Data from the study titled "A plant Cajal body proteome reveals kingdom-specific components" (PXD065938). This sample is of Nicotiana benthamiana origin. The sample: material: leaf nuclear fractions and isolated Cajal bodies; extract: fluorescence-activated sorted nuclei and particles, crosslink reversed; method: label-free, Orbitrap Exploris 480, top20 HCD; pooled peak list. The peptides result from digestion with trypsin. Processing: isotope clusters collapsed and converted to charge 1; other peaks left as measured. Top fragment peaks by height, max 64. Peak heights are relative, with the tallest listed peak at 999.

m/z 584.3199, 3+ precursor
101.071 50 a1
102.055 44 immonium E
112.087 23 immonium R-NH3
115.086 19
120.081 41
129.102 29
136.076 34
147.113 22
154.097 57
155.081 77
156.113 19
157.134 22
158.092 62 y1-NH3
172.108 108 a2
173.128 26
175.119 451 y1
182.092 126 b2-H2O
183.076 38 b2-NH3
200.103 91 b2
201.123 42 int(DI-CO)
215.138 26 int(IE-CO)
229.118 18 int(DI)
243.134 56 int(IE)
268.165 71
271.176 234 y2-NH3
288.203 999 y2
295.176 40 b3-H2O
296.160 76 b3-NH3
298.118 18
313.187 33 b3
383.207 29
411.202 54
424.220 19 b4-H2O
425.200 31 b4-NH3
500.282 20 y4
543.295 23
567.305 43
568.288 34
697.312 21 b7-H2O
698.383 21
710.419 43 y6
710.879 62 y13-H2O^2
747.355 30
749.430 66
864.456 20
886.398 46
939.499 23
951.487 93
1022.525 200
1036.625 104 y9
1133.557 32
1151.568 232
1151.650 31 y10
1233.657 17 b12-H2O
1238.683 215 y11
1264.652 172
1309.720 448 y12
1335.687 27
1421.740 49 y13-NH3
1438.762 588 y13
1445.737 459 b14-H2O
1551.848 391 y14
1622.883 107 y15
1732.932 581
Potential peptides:
* QAIEASDAVRPIPDIR, confident
Mods: none
Calculated mass: 1749.9373 Da
Precursor error: +0.3 ppm
Share of listed intensity explained: 70%
Precursor neutral mass: 1749.938 Da